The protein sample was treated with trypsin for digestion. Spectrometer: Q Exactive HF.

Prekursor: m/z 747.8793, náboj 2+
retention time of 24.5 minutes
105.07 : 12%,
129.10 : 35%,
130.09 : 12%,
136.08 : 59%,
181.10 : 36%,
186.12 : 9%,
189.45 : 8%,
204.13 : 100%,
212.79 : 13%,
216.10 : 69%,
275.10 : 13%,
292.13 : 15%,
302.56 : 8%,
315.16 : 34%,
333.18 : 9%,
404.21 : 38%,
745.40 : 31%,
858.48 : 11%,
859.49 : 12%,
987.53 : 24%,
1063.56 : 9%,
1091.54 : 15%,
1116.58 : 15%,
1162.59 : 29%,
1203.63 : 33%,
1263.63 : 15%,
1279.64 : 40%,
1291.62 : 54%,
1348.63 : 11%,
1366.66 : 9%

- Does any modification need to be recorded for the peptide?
  None to report.

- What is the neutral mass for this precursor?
  From (m/z − 1.00728) × 2 we get 1493.744 Da.

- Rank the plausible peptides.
  YQSINRETVAEGK
Match probability: 99%

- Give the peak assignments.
  204.13: y2, 333.18: y3, 404.21: y4, 1203.63: y11, 292.13: b2, 1091.54: b9, 1162.59: b10, 1291.62: b11, 1348.63: b12, 129.10: y1-H2O, 130.09: y1-NH3, 186.12: y2-H2O, 315.16: y3-H2O, 275.10: b2-NH3, 1263.63: a11, 216.10: int. QS, 136.08: Y immonium

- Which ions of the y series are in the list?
  y2, y3, y4 and y11.

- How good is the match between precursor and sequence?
  m/z (calc) = 747.8810; error = -2.3 ppm.